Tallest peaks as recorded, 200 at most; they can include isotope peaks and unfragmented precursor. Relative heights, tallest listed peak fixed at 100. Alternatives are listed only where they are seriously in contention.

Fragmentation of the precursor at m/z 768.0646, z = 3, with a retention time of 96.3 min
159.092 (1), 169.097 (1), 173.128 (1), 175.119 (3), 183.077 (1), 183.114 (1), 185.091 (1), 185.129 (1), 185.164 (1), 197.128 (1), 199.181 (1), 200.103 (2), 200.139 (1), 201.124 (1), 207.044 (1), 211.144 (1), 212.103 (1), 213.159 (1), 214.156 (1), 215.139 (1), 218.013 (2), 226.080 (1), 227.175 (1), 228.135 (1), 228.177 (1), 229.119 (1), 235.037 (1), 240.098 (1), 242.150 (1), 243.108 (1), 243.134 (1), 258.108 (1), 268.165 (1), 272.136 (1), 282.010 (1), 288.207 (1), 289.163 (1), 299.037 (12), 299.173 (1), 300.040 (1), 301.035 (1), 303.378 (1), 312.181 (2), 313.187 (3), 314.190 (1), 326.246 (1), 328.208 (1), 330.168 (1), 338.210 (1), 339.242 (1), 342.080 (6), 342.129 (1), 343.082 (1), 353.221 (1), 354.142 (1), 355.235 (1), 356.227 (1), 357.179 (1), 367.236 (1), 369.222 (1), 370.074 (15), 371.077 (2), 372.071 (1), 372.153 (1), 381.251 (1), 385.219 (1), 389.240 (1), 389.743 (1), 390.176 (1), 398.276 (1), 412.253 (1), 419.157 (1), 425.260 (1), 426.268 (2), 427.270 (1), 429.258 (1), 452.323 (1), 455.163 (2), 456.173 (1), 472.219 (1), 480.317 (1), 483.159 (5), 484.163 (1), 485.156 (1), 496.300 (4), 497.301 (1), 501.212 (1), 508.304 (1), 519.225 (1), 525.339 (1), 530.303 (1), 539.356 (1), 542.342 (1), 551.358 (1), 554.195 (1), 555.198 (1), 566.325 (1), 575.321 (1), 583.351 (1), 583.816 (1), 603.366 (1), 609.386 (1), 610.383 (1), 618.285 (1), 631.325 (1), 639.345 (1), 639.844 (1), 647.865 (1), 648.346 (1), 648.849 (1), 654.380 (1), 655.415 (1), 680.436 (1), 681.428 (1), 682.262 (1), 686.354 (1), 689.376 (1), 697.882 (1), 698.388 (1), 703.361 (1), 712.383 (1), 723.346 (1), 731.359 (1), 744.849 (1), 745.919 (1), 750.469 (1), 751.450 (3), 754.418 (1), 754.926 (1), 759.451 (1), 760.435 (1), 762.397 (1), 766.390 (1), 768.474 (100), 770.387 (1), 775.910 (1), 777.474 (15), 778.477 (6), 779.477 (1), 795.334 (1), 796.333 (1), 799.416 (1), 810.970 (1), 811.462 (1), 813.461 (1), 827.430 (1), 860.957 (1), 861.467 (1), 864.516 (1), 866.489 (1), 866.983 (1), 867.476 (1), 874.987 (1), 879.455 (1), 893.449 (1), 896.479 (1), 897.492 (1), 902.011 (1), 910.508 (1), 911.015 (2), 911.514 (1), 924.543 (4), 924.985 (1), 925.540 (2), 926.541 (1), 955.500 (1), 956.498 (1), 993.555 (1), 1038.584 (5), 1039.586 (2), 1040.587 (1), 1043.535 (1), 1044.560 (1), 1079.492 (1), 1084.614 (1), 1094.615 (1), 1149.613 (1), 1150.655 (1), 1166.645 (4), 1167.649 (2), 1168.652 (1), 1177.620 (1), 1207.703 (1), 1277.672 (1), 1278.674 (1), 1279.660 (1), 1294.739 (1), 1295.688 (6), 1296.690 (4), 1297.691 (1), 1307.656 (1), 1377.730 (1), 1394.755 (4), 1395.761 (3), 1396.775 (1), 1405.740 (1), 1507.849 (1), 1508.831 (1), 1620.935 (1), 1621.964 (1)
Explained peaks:
mz,ion
169.097,internal PA
175.119,y1
185.129,internal AL
185.164,internal LV-CO
199.181,internal LL-CO
200.103,internal AQ
201.124,internal VE-CO
213.159,internal LV
214.156,internal QL-CO
227.175,internal LL
228.177,internal LL 13C
229.119,internal VE
235.037,b2-CH4SO
240.098,internal EQ-H2O
242.150,internal QL
243.108,internal QN
258.108,internal EQ
299.037,b2
300.040,b2 13C
312.181,y2
313.187,internal LAQ
314.190,internal LAQ 13C
326.246,internal LLV
342.080,a3
343.082,a3 13C
353.221,internal PAIA
354.142,internal EQN-H2O
355.235,internal QLL
357.179,internal VEQ
370.074,b3
371.077,b3 13C
372.153,internal EQN
389.240,y7²⁺
389.743,y7²⁺ 13C
390.176,internal QNF
419.157,b4-CH4SO
425.260,y3
426.268,internal LAQL
427.270,internal LAQL 13C
455.163,a4
483.159,b4
484.163,b4 13C
496.300,y4
497.301,y4 13C
554.195,b5
555.198,b5 13C
603.366,internal PAIAIH
609.386,y5
639.345,y11-H2O²⁺
639.844,y11-H2O²⁺ 13C
648.346,y11²⁺
648.849,y11²⁺ 13C
682.262,b6
689.376,y12-NH3²⁺
697.882,y12²⁺
698.388,y12²⁺ 13C
745.919,y13-NH3²⁺
754.418,y13²⁺
754.926,y13²⁺ 13C
777.474,y7
778.477,y7 13C
779.477,y7 13C2
795.334,b7
796.333,b7 13C
810.970,y14²⁺
866.489,y15-NH3²⁺
866.983,y15-NH3²⁺ 13C
874.987,y15²⁺
910.508,y16²⁺
911.015,y16²⁺ 13C
911.514,y16²⁺ 13C2
924.543,y8
925.540,y8 13C
926.541,y8 13C2
1038.584,y9
1039.586,y9 13C
1040.587,y9 13C2
1149.613,y10-NH3
1166.645,y10
1167.649,y10 13C
1168.652,y10 13C2
1277.672,y11-H2O
1278.674,y11-NH3
1295.688,y11
1296.690,y11 13C
1297.691,y11 13C2
1377.730,y12-NH3
1394.755,y12
1395.761,y12 13C
1396.775,y12 13C2
1507.849,y13
1620.935,y14
Candidate sequences:
1) C[Trioxidation]M[Oxidation]ALAQLLVEQNFPAIAIHR [fairly confident, 90%]
Mods: trioxidation on C1 and oxidation on M2 | Calculated monoisotopic mass: 2301.1610 Da | Precursor error: +4.8 ppm | Backbone bonds with an ion: 17 of 19 | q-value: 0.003 | Taxon: Homo sapiens | Neutral mass: 2301.172 Da | Residues the ladder does not order: C1-M2, P14-A15

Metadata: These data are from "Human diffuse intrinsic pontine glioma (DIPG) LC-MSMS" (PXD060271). Taxon: Homo sapiens. The protease here was trypsin. Peptides were fragmented with HCD and the spectra were recorded on Q Exactive HF.